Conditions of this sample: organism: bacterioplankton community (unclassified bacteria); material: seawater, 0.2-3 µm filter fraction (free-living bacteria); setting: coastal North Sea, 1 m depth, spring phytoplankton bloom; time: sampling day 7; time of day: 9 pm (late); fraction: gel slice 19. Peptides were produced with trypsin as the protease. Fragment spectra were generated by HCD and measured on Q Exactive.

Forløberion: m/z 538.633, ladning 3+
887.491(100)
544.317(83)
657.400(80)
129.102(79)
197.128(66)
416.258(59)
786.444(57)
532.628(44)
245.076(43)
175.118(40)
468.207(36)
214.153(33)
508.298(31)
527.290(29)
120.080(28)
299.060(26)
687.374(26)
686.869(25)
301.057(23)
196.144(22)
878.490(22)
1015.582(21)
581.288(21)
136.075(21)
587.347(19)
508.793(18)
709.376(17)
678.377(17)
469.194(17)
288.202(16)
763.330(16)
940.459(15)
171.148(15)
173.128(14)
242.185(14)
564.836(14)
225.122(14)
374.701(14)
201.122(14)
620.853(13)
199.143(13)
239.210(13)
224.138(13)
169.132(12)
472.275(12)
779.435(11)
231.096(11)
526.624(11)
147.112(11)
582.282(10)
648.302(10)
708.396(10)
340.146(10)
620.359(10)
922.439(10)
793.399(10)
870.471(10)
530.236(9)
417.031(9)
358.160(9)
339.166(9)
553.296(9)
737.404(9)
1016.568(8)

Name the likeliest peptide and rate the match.
QLDELKTELQQLR
How sure: confident
Other possibilities: none

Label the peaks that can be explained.
175.118 is y1 +R; 288.202 is y2 +L; 416.258 is y3 +Q; 544.317 is y4 +Q; 657.400 is y5 +L; 786.444 is y6 +E; 887.491 is y7 +T; 1015.582 is y8 +K; 508.298 is y8^2; 564.836 is y9^2 +L; 686.869 is y11^2 +DE; 527.290 is y4-17; 870.471 is y7-17; 620.359 is y10-18^2; 224.138 is b2-18; 225.122 is b2-17; 339.166 is b3-18; 340.146 is b3-17; 468.207 is b4-18; 469.194 is b4-17; 581.288 is b5-18; 709.376 is b6-18; 940.459 is b8-17; 214.153 is a2; 532.628 is parent-18^3; 231.096 is internal TE; 242.185 is internal LK; 245.076 is internal DE; 358.160 is internal LDE; 472.275 is internal ELKT; 687.374 is y11^2 M+1

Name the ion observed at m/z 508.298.
m/z 508.298 is labelled y8^2, which refers to the last 8 residues (KTELQQLR), charge 2+.

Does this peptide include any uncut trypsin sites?
1, located after K6.